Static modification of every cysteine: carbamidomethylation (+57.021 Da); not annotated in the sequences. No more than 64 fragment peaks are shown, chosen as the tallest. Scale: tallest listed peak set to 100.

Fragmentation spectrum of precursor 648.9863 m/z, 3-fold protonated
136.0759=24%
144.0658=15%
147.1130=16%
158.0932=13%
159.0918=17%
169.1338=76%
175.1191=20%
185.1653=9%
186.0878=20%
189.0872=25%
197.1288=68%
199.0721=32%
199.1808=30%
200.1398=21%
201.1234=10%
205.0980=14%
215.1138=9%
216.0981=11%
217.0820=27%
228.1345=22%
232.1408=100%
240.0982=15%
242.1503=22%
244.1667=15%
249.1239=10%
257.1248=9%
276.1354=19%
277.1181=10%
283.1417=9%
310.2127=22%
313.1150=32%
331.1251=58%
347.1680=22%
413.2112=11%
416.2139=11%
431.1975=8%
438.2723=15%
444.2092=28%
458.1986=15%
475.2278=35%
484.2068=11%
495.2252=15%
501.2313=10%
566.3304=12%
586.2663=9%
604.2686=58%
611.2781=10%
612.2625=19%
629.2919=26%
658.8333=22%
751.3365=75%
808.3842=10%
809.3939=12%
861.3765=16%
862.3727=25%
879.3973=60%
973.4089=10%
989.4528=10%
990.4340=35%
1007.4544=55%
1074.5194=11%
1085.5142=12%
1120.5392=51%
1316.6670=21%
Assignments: 175.1191 y1 +R | 232.1408 y2 +G | 347.1680 y3 +D | 475.2278 y4 +Q | 604.2686 y5 +E | 751.3365 y6 +F | 879.3973 y7 +Q | 1007.4544 y8 +Q | 1120.5392 y9 +I | 1316.6670 y11 +PV | 658.8333 y11(2+) | 217.0820 b2 +DT | 331.1251 b3 +N | 444.2092 b4 +L | 501.2313 b5 +G | 629.2919 b6 +Q | 158.0932 y1-NH3 | 215.1138 y2-NH3 | 458.1986 y4-NH3 | 862.3727 y7-NH3 | 431.1975 y7-H2O(2+) | 989.4528 y8-H2O | 990.4340 y8-NH3 | 495.2252 y8-H2O(2+) | 199.0721 b2-H2O | 313.1150 b3-H2O | 484.2068 b5-NH3 | 611.2781 b6-H2O | 612.2625 b6-NH3 | 808.3842 b8-NH3 | 189.0872 a2 | 416.2139 a4 | 169.1338 int. PV-CO | 186.0878 int. GQ | 197.1288 int. PV | 200.1398 int. NL-CO | 216.0981 int. TN | 228.1345 int. NL | 242.1503 int. IQ | 249.1239 int. FE-CO | 257.1248 int. QQ | 276.1354 int. QF | 277.1181 int. FE | 283.1417 int. GQP | 310.2127 int. PVI | 413.2112 int. NLGQ | 438.2723 int. QPVI | 566.3304 int. PVIQQ
Top hit: DTNLGQPVIQQFEQDGR
Estimated confidence: confident
Mods: none; Molecular formula: C82H129N25O30; Precursor error: +1.7 ppm; Share of listed intensity explained: 85%; Bond coverage: 14 of 16; Taxon: Mus musculus; Precursor neutral mass: 1943.937 Da

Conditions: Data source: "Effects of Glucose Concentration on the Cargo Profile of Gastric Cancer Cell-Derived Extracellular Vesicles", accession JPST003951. Material from Mus musculus was analysed. Sample conditions: strain: GAN-KP gastric cancer cells; material: extracellular vesicles from conditioned medium. Protease: trypsin. For these measurements the instrument was Q Exactive.